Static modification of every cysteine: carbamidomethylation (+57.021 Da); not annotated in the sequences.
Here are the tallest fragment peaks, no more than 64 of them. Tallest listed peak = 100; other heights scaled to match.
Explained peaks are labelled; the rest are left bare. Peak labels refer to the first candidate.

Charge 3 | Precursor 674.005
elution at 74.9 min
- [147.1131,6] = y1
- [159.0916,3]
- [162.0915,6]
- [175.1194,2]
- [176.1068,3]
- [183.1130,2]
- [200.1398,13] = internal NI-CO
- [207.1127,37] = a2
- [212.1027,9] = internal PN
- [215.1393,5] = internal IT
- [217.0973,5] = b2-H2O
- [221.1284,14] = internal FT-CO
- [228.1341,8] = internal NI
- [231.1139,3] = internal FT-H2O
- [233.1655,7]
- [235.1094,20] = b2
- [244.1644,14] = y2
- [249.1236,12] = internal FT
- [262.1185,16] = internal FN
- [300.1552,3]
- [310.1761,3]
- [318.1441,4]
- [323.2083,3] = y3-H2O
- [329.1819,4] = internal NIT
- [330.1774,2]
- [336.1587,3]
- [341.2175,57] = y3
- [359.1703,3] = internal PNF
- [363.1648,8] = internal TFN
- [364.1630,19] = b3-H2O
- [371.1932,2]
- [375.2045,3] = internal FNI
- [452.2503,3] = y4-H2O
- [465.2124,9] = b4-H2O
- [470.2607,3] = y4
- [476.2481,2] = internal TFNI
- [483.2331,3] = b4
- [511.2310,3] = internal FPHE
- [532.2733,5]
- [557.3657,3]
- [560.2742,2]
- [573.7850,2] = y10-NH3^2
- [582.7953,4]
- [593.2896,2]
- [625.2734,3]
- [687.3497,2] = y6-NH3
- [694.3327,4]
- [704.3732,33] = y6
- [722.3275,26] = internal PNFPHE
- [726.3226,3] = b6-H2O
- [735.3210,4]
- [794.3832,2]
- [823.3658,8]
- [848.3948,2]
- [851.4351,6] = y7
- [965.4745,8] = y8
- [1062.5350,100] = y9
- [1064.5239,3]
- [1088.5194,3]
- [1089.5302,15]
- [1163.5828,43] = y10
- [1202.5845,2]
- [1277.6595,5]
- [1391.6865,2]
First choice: FSFTFNITPNFPHEPPK (0.99)
Formula: C98H134N22O25 | Calculated monoisotopic mass: 2018.9890 Da | Intensity explained: 82% | Bonds covered: 11 of 16 | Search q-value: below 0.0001 | Precursor neutral mass: 2018.993 Da

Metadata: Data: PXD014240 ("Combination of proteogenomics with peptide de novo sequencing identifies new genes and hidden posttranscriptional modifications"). The material is from Sordaria macrospora. Recorded for this sample: strain: R19027 (wild type); genotype: wild type; genome: PRJNA391581; material: mycelium; time: 7 days; medium: BMM liquid medium; method: trypsin digestion, pH 8. Protein digestion was performed with trypsin.